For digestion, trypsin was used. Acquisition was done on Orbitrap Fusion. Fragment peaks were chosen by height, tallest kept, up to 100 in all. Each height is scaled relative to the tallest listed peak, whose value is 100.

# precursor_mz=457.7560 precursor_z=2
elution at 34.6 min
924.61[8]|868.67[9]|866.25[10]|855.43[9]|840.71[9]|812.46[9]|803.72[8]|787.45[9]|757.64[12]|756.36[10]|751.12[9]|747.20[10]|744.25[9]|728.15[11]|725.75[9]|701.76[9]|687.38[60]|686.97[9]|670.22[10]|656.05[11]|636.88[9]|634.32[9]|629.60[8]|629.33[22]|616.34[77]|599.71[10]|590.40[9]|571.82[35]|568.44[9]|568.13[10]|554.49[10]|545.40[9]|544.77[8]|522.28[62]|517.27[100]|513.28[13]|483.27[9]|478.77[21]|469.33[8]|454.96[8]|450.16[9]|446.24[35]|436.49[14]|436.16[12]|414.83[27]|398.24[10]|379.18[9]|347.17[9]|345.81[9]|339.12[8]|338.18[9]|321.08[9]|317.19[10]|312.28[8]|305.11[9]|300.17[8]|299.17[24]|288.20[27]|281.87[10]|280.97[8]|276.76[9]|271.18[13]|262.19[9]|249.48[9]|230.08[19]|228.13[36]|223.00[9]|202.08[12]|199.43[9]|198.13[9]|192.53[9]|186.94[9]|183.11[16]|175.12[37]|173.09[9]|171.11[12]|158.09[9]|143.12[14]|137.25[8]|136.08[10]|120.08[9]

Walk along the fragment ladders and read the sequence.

Neutral precursor mass: 913.497 Da, from m/z 457.7560 at charge 2+.

y ions: C-terminus first, starting mass water plus a proton (19.018):
y1 175.12: +156.10 = R
y3 317.19: +142.07 = tentatively A + A
y4 446.24: +129.05 = E
y5 517.27: +71.03 = A
y6 616.34: +99.07 = V
y7 687.38: +71.04 = A
Taking the last y ion from MH+ leaves 227.12 = a gap consistent with A + R, or L/I + N, or Q + V

b series, read from the N-terminus, starting from a proton (1.007):
b ion 228.13: +227.12 = a gap consistent with A + R, or L/I + N, or Q + V
b ion 299.17: +71.04 = A
b ion 398.24: +99.07 = V

That gives [227.12]AVAE[142.07]R; these steps do not settle the rest.

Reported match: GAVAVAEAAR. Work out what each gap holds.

The gap of 227.12 is GAV, calculated 227.127.
The gap of 142.07 is AA, calculated 142.074.
Total: 913.498 Da calculated, 913.497 Da from the precursor.

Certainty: firm, 99%
Peaks accounted for:
m/z 175.12: y1
m/z 317.19: y3
m/z 446.24: y4
m/z 517.27: y5
m/z 616.34: y6
m/z 687.38: y7
m/z 228.13: b3
m/z 299.17: b4
m/z 398.24: b5
m/z 158.09: y1-NH3
m/z 300.17: y3-NH3
m/z 271.18: a4